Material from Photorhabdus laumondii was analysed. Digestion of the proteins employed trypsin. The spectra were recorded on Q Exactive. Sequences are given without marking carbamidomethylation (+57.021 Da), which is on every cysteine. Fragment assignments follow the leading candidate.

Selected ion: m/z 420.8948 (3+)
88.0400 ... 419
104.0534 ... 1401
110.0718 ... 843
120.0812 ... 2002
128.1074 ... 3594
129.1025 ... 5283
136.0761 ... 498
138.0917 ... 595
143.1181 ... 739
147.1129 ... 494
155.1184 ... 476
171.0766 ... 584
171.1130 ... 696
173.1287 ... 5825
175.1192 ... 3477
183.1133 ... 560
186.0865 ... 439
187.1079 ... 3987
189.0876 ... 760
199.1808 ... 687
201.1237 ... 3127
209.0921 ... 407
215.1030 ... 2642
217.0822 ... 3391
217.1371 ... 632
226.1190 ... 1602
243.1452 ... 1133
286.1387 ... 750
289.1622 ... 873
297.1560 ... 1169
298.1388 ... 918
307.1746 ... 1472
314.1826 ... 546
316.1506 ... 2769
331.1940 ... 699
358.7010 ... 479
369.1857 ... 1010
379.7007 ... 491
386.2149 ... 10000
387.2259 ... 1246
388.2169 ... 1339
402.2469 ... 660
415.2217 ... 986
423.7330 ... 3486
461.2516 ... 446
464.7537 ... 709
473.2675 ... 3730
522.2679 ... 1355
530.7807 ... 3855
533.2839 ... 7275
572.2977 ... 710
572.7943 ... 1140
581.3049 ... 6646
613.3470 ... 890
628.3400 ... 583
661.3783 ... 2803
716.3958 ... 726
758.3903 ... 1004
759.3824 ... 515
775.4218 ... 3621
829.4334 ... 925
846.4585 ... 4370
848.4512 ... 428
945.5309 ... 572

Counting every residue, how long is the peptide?
11 residues in total.

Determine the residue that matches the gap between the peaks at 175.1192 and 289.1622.
The interval measures 114.0430 and matches asparagine (N), residue mass 114.0429.

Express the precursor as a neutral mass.
1259.663 Da, found by subtracting 1.00728 from the m/z and multiplying the difference by 3.

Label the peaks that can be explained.
y_1 +R: 175.1192
y_2 +N: 289.1622
y_3 +P: 386.2149
y_4 +F: 533.2839
y_5 +K: 661.3783
y_5++: 331.1940
y_6 +N: 775.4218
y_6++: 388.2169
y_7 +A: 846.4585
y_7++: 423.7330
y_8 +V: 945.5309
y_8++: 473.2675
y_9++ +D: 530.7807
y_10++ +T: 581.3049
b_2 +VT: 201.1237
b_3 +D: 316.1506
b_4 +V: 415.2217
y_3-NH3: 369.1857
y_6-NH3: 758.3903
y_6-NH3++: 379.7007
y_7-NH3: 829.4334
y_8-NH3++: 464.7537
y_9-NH3++: 522.2679
y_10-H2O++: 572.2977
y_10-NH3++: 572.7943
b_2-H2O: 183.1133
b_3-H2O: 298.1388
a_2: 173.1287
a_4: 387.2259
int. VA-CO: 143.1181
int. VA: 171.1130
int. AN: 186.0865
int. DV-CO: 187.1079
int. TD-CO: 189.0876
int. DV: 215.1030
int. TD: 217.0822
int. NK: 243.1452
int. DVA: 286.1387
int. ANK: 314.1826
int. ANKF: 461.2516
imm(D): 88.0400
imm(F): 120.0812
y_6-NH3 isotope: 759.3824

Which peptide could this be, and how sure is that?
VTDVANKFPNR 99%

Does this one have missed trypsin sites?
1, C-terminal to K7.